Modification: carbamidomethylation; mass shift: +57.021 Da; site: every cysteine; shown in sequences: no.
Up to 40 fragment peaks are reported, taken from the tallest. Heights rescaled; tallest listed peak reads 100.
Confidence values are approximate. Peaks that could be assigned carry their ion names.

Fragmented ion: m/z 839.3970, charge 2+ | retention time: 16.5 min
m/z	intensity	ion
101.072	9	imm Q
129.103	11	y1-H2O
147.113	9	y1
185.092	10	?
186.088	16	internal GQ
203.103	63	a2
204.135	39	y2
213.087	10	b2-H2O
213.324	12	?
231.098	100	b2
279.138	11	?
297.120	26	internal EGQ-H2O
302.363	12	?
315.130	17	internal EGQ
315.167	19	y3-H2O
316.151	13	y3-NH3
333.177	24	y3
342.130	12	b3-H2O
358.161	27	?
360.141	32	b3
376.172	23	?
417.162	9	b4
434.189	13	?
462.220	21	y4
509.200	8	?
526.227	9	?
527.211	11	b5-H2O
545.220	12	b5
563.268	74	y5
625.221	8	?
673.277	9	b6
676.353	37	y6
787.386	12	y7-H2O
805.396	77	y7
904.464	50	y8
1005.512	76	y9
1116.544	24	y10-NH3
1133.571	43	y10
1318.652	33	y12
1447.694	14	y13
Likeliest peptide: TEEGQQTVEITEEGK [99%]
Elemental formula: C68H112N18O31
Bonds covered: 13 of 14
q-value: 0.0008
Order not shown by the fragments: T1-E2

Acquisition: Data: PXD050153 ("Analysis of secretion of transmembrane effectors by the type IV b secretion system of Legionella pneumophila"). The specimen is from Legionella pneumophila. The peptides come from proteins digested with trypsin. Precursors were fragmented using HCD; instrument: Q Exactive.